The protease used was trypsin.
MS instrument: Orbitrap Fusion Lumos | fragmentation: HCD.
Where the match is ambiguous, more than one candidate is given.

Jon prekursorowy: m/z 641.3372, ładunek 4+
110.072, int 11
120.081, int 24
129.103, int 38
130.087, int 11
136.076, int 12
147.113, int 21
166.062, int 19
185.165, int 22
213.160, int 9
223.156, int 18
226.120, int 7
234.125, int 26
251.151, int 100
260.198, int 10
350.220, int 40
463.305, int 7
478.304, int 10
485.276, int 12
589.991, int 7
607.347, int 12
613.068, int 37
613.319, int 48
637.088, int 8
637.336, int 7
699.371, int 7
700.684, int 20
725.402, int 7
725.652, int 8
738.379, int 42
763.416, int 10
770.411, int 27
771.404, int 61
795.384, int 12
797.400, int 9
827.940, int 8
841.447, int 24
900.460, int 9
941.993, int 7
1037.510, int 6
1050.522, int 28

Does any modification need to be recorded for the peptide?
Yes. On the peptide: carbamidomethylation on C6.

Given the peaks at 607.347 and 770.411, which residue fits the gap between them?
A difference of 163.064 is observed; it matches tyrosine (Y), residue mass 163.063.

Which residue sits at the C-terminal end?
That is lysine (K).

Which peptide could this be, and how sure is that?
LHVLGC[Carbamidomethyl]DLEKEALDKAYEAFLK
Match confidence: 0.99
Alternative assignments: none

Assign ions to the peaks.
mz,ion
110.072,imm H
120.081,imm F
129.103,y1-H2O
130.087,y1-NH3
136.076,imm Y
147.113,y1
185.165,internal VL-CO
213.160,internal VL
223.156,a2
251.151,b2
260.198,y2
350.220,b3
463.305,b4
478.304,y4
485.276,y8^2
589.991,y15^3
607.347,y5
613.068,y21^4
613.319,y21^4 13C
637.088,parent-NH3^4
637.336,parent-NH3^4 13C
699.371,y12^2
700.684,y18^3
738.379,y19^3
763.416,y13^2
770.411,y6
771.404,y20^3
795.384,b7
797.400,b14^2
827.940,y14^2
841.447,y7
941.993,y16^2
1037.510,b9
1050.522,y18^2